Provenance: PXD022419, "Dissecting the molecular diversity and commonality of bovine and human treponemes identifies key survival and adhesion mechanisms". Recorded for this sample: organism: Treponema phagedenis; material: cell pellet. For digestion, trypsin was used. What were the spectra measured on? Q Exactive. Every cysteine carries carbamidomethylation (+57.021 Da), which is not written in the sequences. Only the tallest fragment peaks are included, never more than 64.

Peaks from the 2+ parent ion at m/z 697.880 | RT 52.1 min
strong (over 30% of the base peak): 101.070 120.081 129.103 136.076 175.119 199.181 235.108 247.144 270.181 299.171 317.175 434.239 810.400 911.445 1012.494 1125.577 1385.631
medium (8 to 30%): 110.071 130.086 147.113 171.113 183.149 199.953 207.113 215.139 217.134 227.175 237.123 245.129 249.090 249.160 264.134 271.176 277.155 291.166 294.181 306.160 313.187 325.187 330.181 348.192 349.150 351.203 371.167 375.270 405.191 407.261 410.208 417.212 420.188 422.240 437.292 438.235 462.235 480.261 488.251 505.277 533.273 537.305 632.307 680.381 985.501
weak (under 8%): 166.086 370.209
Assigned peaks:
- y1, 147.113
- y3, 291.166
- y4, 438.235
- y5, 537.305
- y8, 810.400
- y9, 911.445
- y10, 1012.494
- y11, 1125.577
- b3, 270.181
- y1-NH3, 130.086
- a2, 129.103
- imm(F), 120.081
Plausible peptides:
#1 VGIITTGSEVFSGK - 99%
Formula: C62H103N15O21; Calculated monoisotopic mass: 1393.7453 Da; Bonds covered: 8 of 13; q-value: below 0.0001; Protein: Molybdopterin molybdenumtransferase (FUT82_13420, A0A0B7GRB2); Protein positions: 172-185; Residues the ladder does not order: V1-I3, G7-E9, S12-G13